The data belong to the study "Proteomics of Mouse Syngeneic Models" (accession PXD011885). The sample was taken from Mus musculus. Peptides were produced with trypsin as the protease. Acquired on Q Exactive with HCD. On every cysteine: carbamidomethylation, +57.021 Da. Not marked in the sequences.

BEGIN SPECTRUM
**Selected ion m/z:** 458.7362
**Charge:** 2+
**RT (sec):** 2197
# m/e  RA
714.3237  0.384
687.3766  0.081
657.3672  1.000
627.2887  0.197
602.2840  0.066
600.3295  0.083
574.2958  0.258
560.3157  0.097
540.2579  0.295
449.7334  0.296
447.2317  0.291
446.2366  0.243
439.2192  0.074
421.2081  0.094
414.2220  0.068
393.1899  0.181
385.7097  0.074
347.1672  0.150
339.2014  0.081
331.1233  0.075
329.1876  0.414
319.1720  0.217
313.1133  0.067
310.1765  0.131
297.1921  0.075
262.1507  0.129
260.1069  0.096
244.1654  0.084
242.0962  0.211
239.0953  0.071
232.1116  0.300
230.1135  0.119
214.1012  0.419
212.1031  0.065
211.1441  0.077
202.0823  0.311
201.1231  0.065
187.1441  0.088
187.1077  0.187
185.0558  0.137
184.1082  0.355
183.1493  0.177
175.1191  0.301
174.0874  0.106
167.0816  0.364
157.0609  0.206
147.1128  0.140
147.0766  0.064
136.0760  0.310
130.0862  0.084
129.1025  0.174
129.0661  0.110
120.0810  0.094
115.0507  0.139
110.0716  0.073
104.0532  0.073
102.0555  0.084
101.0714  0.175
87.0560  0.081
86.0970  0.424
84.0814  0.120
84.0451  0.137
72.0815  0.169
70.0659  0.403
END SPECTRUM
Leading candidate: QMPLQGSR 99%
Mods: none; Chemical formula: C37H65N13O12S; Backbone bonds with an ion: 6 of 7; Taxon: Mus musculus; Precursor neutral mass: 915.458 Da
What each peak is:
70.07,imm(P)
84.05,imm(Q-NH3)
86.10,imm(L/I)
101.07,a1
104.05,imm(M)
175.12,y1
232.11,a2
242.10,b2-H2O
260.11,b2
262.15,y2
319.17,y3
329.19,y6^2
339.20,internal PLQ
447.23,y4
449.73,prec-H2O^2
560.32,y5
657.37,y6
Probable second peptide in the scan: SNSSFMSR [z=2] - b2 202.08, y3 393.19, y4 540.26, y5 627.29, y6 714.32